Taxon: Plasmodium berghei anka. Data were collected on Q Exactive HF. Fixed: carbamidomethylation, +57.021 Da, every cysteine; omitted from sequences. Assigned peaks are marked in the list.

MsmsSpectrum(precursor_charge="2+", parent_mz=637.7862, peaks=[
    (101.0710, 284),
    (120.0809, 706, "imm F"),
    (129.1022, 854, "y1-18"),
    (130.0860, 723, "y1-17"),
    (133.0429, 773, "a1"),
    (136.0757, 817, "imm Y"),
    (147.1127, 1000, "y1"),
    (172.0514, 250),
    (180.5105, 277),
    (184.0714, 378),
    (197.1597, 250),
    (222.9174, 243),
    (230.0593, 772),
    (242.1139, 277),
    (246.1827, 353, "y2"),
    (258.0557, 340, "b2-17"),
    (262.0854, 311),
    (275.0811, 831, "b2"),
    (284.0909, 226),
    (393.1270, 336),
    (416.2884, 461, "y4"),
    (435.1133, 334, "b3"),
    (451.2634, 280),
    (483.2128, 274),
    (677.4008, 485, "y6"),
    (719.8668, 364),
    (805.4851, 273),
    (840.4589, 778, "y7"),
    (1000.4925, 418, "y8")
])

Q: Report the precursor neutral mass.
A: 1273.558 Da, found by subtracting 1.00728 from the m/z and multiplying the difference by 2.

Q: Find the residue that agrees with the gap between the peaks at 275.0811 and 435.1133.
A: A gap of 160.0322 fits cysteine (C) with carbamidomethylation, residue mass 160.0306.

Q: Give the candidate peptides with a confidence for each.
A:
1. CNCYNFGLVK - near certain, 99%

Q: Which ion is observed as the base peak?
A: The ion y1 accounts for m/z 147.1127: the last residue (K), charge 1+.